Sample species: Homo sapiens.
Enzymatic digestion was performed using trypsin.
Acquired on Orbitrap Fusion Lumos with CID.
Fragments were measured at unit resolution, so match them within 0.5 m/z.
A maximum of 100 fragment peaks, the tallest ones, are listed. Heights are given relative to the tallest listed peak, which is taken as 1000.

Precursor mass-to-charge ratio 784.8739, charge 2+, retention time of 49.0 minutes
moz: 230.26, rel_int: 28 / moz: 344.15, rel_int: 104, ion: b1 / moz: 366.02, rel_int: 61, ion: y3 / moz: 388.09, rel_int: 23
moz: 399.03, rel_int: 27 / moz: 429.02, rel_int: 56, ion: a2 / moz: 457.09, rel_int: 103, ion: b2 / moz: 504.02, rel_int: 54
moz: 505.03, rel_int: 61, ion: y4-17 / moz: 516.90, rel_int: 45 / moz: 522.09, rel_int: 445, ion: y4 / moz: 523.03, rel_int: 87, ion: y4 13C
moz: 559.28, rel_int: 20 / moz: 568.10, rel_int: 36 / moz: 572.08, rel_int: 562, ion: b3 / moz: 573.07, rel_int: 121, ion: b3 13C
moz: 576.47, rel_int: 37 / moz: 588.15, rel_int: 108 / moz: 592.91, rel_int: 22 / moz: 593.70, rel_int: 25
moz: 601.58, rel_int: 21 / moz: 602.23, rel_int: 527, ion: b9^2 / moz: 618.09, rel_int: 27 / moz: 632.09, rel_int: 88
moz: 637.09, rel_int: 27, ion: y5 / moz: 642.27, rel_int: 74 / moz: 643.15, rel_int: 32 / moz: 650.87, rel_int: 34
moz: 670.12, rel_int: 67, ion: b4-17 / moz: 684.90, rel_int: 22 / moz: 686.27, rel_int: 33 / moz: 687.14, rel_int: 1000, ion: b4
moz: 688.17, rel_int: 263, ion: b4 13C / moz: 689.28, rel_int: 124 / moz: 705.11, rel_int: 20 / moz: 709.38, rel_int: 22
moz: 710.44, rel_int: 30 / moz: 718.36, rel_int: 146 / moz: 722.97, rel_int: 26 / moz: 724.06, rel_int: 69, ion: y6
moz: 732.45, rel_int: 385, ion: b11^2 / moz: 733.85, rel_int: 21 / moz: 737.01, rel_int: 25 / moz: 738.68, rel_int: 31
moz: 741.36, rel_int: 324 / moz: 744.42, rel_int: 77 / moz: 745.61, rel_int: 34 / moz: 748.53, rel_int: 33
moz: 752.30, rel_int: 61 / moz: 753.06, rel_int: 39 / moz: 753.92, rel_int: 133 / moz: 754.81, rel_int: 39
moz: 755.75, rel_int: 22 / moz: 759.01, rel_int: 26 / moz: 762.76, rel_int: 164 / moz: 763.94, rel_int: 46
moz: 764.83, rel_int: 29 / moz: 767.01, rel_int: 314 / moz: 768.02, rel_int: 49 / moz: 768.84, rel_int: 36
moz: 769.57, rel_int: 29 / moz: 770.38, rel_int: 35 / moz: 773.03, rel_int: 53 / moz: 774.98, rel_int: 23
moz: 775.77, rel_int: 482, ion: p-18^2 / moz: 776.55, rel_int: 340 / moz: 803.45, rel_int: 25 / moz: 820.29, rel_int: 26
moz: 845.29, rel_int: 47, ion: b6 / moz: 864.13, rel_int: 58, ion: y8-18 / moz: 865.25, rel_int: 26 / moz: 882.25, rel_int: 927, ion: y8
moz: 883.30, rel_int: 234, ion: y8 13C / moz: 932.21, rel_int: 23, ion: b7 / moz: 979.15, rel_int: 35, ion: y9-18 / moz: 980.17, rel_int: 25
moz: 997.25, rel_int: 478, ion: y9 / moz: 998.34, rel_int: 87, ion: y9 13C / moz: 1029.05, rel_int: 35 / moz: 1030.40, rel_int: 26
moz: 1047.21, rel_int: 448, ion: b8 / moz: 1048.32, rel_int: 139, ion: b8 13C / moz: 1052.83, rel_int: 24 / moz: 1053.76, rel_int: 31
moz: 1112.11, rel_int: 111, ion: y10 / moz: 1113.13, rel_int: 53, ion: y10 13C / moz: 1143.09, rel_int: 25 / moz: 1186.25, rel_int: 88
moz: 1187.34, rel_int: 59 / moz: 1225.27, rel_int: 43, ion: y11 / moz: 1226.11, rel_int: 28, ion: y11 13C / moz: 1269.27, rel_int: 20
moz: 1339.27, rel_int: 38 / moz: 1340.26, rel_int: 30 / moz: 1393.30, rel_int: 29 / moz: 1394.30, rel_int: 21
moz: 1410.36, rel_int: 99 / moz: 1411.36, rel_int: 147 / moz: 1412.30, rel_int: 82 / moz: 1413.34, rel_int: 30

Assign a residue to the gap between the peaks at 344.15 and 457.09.
Difference 112.94, in line with leucine or isoleucine (L/I) (residue mass 113.08).

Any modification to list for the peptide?
Yes. Mods: a TMT 6/10/11-plex tag on the N-terminus.

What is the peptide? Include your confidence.
[TMT6plex]-NIDDGTSDRPYS
Assignment confidence: 0.99

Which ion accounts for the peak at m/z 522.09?
m/z 522.09 is assigned as y4, that is, the last 4 residues (RPYS), charge 1+.

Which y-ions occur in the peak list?
y3, y4, y5, y6, y8, y9, y10 and y11.

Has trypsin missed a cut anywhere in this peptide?
Missed sites: 0.